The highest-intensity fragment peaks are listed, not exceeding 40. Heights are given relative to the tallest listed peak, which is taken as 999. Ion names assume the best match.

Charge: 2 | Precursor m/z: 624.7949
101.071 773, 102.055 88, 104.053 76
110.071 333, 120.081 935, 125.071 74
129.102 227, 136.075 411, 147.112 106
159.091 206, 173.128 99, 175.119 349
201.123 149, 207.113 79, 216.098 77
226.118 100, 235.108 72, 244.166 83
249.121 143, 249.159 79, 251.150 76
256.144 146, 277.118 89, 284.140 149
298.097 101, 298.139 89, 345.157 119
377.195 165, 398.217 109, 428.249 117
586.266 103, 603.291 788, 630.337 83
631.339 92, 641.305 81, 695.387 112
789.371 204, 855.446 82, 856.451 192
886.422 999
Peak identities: 101.071 (Q immonium) | 102.055 (E immonium) | 104.053 (M immonium) | 120.081 (F immonium) | 159.091 (W immonium) | 175.119 (y1) | 207.113 (a2) | 216.098 (int(SQ)) | 226.118 (int(QP)) | 235.108 (b2) | 256.144 (int(PW-CO)) | 284.140 (int(PW)) | 298.139 (int(PEA)) | 345.157 (b3-H2O) | 377.195 (y3) | 586.266 (y5-NH3) | 603.291 (y5) | 789.371 (y6) | 886.422 (y7)
Match: FSQPWPEAMR (prob. 0.99)
PTMs: none | Elemental formula: C57H81N15O15S | Theoretical neutral mass: 1247.5757 Da | Intensity explained: 66% | Backbone bonds with an ion: 6 of 9 | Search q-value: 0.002 | Observed mass: 1247.575 Da | Peptide ends: one end was not made by the enzyme | Order taken from the database: F1-S2, P6-E7, A8-M9

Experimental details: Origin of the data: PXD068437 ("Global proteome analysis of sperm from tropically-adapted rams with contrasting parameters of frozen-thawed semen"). The sample was obtained from Ovis aries. Experimental condition: strain: hair sheep. The peptides result from digestion with trypsin. The experiment used Q Exactive Plus as its mass spectrometer.